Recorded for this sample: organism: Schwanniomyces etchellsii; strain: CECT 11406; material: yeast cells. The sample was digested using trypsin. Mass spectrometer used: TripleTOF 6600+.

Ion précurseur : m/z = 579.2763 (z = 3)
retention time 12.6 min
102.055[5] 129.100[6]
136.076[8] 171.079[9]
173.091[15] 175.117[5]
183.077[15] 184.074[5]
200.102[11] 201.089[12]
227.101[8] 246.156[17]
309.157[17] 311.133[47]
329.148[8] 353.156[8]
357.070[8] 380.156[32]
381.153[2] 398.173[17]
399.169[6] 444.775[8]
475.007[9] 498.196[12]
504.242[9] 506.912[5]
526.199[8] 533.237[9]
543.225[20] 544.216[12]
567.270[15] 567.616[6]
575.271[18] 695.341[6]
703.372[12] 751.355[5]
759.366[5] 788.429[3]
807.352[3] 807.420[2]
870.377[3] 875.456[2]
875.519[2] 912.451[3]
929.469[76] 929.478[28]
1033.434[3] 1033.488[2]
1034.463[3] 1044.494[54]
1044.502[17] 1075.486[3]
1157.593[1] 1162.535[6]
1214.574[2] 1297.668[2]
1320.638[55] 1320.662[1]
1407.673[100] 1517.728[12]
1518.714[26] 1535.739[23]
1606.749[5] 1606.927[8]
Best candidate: EAQSYIDPEKAEEAR
Confidence in the match: 0.99
PTMs: none
Monoisotopic mass: 1734.8061 Da
Precursor error: +0.6 ppm
Share of listed intensity explained: 67%
Bond coverage: 12 of 14
Neutral mass: 1734.807 Da
Annotated peaks:
102.055[5](a1) 129.100[6](none)
136.076[8](imm. Y) 171.079[9](none)
173.091[15](a2) 175.117[5](y1)
183.077[15](b2-H2O) 184.074[5](none)
200.102[11](AQ internal) 201.089[12](b2)
227.101[8](PE internal) 246.156[17](y2)
309.157[17](none) 311.133[47](b3-H2O)
329.148[8](b3) 353.156[8](none)
357.070[8](none) 380.156[32](none)
381.153[2](none) 398.173[17](b4-H2O)
399.169[6](none) 444.775[8](none)
475.007[9](none) 498.196[12](none)
504.242[9](y4) 506.912[5](none)
526.199[8](none) 533.237[9](none)
543.225[20](none) 544.216[12](none)
567.270[15](none) 567.616[6](none)
575.271[18](y5) 695.341[6](y12-H2O++)
703.372[12](y6) 751.355[5](none)
759.366[5](y13-H2O++) 788.429[3](none)
807.352[3](b7) 807.420[2](none)
870.377[3](none) 875.456[2](none)
875.519[2](none) 912.451[3](y8-NH3)
929.469[76](y8) 929.478[28](none)
1033.434[3](b9) 1033.488[2](none)
1034.463[3](none) 1044.494[54](y9)
1044.502[17](none) 1075.486[3](none)
1157.593[1](y10) 1162.535[6](none)
1214.574[2](b11-H2O) 1297.668[2](none)
1320.638[55](y11) 1320.662[1](none)
1407.673[100](y12) 1517.728[12](y13-H2O)
1518.714[26](y13-NH3) 1535.739[23](y13)
1606.749[5](y14) 1606.927[8](none)